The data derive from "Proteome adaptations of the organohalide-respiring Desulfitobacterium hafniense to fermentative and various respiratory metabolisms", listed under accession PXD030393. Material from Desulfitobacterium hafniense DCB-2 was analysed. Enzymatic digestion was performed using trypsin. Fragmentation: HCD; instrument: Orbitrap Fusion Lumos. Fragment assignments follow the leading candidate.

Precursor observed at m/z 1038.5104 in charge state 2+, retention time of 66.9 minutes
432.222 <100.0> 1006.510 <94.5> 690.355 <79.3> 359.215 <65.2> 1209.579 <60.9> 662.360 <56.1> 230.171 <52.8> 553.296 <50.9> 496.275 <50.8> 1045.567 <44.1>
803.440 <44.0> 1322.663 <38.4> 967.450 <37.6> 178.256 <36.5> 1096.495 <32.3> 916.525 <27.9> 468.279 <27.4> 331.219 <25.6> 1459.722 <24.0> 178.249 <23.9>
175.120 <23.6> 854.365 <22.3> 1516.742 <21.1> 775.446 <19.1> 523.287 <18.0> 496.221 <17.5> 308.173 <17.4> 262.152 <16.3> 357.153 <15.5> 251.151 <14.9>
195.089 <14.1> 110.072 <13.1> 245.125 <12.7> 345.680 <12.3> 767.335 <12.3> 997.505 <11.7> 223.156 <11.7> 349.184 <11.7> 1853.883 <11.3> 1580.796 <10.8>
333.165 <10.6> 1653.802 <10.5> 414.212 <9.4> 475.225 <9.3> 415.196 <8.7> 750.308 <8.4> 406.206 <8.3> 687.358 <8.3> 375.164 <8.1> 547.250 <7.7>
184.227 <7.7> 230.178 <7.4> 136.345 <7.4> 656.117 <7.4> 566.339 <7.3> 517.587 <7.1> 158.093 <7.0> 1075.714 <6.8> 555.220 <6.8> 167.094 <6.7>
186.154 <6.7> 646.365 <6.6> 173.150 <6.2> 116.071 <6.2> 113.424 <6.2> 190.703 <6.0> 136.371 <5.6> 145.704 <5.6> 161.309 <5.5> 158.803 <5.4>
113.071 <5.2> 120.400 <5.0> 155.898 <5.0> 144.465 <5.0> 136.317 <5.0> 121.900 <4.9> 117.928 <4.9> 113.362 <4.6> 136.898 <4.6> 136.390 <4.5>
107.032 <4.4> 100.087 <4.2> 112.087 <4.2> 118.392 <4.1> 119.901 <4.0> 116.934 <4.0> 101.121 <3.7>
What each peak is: 175.120 y(1) +R, 262.152 y(2) +S, 349.184 y(3) +S, 496.221 y(4) +M(ox), 359.215 b(1) +(tmt)-E, 496.275 b(2) +H, 553.296 b(3) +G, 690.355 b(4) +H, 803.440 b(5) +I, 916.525 b(6) +L, 1045.567 b(7) +E, 1580.796 b(12), 158.093 y(1)-17, 245.125 y(2)-17, 432.222 y(4)-64, 547.250 y(5)-64, 767.335 y(7)-64, 854.365 y(8)-64, 967.450 y(9)-64, 1096.495 y(10)-64, 1209.579 y(11)-64, 1322.663 y(12)-64, 1459.722 y(13)-64, 1516.742 y(14)-64, 1653.802 y(15)-64, 331.219 a(1), 468.279 a(2), 662.360 a(4), 775.446 a(5), 1006.510 parent-64^2+, 308.173 GHI internal, 110.072 immonium H, 112.087 immonium R-17, 230.171 intact tag
Match: (tmt)-EHGHILELSYGDM(ox)SSR
Probability correct: 99%
PTMs: a TMT 6/10/11-plex tag on the N-terminus and oxidation on M13 | Precursor mass error: +5.7 ppm | Matched intensity: 72% | Species: Desulfitobacterium hafniense